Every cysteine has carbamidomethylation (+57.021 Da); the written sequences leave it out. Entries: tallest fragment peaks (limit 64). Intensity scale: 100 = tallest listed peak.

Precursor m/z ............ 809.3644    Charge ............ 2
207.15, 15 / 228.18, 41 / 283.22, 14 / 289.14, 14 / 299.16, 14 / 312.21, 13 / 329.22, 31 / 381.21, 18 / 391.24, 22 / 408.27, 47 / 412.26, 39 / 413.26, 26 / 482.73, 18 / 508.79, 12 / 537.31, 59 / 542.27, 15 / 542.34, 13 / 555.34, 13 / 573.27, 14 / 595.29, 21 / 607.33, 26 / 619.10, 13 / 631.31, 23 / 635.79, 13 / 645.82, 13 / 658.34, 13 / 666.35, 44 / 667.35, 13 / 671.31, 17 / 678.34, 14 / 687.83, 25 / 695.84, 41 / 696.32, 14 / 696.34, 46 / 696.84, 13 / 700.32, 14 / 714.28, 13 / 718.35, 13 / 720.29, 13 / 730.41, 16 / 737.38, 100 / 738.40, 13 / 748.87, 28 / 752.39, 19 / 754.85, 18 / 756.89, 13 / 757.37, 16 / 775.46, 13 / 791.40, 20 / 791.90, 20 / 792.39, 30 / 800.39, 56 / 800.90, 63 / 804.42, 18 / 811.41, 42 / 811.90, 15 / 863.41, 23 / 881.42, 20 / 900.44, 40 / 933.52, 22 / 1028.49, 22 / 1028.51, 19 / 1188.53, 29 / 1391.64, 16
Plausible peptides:
1. NLTTCQYAEEFNK (confidence 99%)
Precursor mass error: +0.1 ppm; Matched intensity: 47%; Protein match: Zinc finger transcription factor YRR1 (YRR1, Q12172); Protein positions: 78-90
Ions assigned: {"y6": 737.38, "y4": 537.31, "parent-H2O++": 800.39, "y3": 408.27, "y5": 666.35, "y11++": 695.84, "b2": 228.18, "y7": 900.44, "b4-H2O": 412.26, "b3": 329.22, "y9": 1188.53, "b7-H2O": 863.41, "y8": 1028.49, "y3-NH3": 391.24, "b7": 881.42, "y12++": 752.39, "b5-NH3": 573.27, "b6-H2O": 700.32, "b3-NH3": 312.21, "y5 isotope": 667.35, "b6": 718.35, "y6 isotope": 738.40}

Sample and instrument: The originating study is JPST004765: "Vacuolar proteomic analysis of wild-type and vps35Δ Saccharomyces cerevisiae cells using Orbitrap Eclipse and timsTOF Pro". Sample species: Saccharomyces cerevisiae. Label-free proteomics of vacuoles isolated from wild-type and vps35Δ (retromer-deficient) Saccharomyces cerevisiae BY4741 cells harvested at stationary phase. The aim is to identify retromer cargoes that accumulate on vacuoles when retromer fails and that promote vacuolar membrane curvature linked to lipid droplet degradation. Vacuoles isolated from stationary-phase yeast cells; label-free LC-MS/MS acquired on Orbitrap Eclipse and timsTOF Pro for cross-validation. Recorded for this sample: strain: BY4741; material: isolated vacuoles; genotype: vps35 deletion; time: stationary phase. The proteins were cleaved with trypsin. Low-resolution MS/MS; allow 0.5 m/z on fragment masses.